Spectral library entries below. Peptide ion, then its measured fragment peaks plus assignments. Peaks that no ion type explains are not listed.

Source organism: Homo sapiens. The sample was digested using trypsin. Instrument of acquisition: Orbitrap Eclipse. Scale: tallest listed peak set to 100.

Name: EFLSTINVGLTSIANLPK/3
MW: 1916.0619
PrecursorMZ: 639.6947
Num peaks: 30
120.081 14 F immonium
173.129 17 int(LS-CO)
183.112 11 int(LS-H2O)
185.128 8 int(IA)
200.139 12 int(IN-CO)
201.122 18 int(LS)
228.134 21 int(IN)
244.165 61 y2
249.123 54 a2
259.104 10 b2-H2O
277.118 28 b2
299.172 10 int(IAN)
372.190 26 b3-H2O
390.202 12 b3
459.220 10 b4-H2O
471.292 20 y4
542.331 58 y5
560.279 8 b5-H2O
578.293 9 b5
655.417 34 y6
673.358 10 b6-H2O
742.449 70 y7
843.495 100 y8
886.467 10 b8-H2O
943.477 10 b9-H2O
956.573 29 y9
961.512 17 b9
995.593 24 y10-H2O
1013.599 77 y10
1094.654 10 y11-H2O
Certainty: 0.99